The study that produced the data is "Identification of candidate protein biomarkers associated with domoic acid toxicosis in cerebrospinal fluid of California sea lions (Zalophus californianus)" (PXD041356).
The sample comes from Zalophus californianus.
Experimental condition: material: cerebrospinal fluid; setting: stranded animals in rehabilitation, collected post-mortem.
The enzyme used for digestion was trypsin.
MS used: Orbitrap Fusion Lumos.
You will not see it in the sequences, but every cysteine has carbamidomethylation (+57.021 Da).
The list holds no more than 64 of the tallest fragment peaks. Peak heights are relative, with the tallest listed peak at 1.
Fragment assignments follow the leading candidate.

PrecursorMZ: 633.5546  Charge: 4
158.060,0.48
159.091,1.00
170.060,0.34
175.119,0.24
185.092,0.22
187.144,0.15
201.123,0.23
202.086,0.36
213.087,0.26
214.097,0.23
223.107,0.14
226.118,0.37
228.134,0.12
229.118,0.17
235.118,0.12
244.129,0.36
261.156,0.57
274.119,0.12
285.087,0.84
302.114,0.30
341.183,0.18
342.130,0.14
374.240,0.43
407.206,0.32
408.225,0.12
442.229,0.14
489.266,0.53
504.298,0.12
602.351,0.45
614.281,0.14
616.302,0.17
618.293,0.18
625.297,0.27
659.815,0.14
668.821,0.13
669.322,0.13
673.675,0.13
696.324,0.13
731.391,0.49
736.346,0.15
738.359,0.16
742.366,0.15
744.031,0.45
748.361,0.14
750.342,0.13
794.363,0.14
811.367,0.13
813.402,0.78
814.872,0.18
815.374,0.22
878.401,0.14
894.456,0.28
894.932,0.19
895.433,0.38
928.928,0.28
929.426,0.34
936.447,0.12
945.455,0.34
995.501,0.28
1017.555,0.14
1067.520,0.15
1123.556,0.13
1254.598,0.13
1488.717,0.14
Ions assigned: 261.156 [y2] | 374.240 [y3] | 489.266 [y4] | 602.351 [y5] | 731.391 [y6] | 894.456 [y7] | 995.501 [y8] | 1123.556 [y9] | 1254.598 [y10] | 1488.717 [y12] | 894.932 [y15^2] | 945.455 [y16^2] | 744.031 [y19^3] | 302.114 [b2] | 244.129 [y2-17] | 736.346 [y12-17^2] | 936.447 [y16-18^2] | 274.119 [a2] | 341.183 [internal PDK] | 442.229 [internal PDKT] | 614.281 [internal PDKTGD] | 159.091 [W immonium] | 895.433 [y15^2 isotope]
Likeliest peptide: WDPDKTGDKPHMQTYEIDLNK, very strong
Modifications: none
Theoretical neutral mass: 2530.1798 Da
Precursor mass error: +3.7 ppm
Bonds covered: 13 of 20
Protein: Succinate dehydrogenase [ubiquinone] iron-sulfur subunit, mitochondrial (SDHB, A0A6J2FLM8)
Order not shown by the fragments: W1-D2, P3-K5, G7-K9, P10-H11, N20-K21